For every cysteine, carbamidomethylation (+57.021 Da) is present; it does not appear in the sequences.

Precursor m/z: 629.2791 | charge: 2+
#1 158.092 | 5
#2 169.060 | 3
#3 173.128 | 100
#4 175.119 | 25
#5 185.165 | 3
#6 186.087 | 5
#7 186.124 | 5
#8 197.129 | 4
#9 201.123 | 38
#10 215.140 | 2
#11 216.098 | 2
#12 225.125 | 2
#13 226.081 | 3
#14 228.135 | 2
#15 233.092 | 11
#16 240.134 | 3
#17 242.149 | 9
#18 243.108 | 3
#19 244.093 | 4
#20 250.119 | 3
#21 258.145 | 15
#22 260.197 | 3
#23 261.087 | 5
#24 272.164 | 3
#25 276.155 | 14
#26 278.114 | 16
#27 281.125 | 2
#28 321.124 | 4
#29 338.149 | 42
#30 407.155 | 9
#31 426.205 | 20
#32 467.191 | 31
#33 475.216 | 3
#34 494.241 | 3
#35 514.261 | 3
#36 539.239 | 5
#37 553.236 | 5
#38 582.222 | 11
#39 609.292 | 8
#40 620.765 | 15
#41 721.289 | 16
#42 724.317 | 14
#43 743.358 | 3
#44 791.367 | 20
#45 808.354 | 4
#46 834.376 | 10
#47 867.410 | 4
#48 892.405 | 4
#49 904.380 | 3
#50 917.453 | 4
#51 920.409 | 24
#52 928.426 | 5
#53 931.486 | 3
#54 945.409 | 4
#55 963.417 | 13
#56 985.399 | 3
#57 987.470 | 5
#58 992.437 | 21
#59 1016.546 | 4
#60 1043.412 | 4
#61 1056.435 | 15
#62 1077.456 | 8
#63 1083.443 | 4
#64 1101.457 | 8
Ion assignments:
158.09 y(1)-NH3
175.12 y(1)
216.10 internal-NE-CO
226.08 internal-NE-H2O
244.09 internal-NE
250.12 a(2)
261.09 b(2)-NH3
278.11 b(2)
321.12 y(2)-NH3
338.15 y(2)
407.16 b(3)
426.21 y(6)++
467.19 y(3)
514.26 internal-EIRD
539.24 y(8)-NH3++
582.22 y(4)
620.77 parent-NH3++
721.29 y(5)-NH3
791.37 b(6)
834.38 y(6)-NH3
920.41 b(7)
963.42 y(7)-NH3
1077.46 y(8)-NH3
1083.44 b(8)
Candidate: YNEIRDEM(diox)R
Conf.: high
PTMs: dioxidation on M8; Molecular formula: C50H80N16O20S; Theoretical neutral mass: 1256.5455 Da; Precursor error: -1.5 ppm; Share of listed intensity explained: 46%; Bonds covered: 6 of 8

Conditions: Peptides were produced with trypsin as the protease. The peptides were measured on Q Exactive.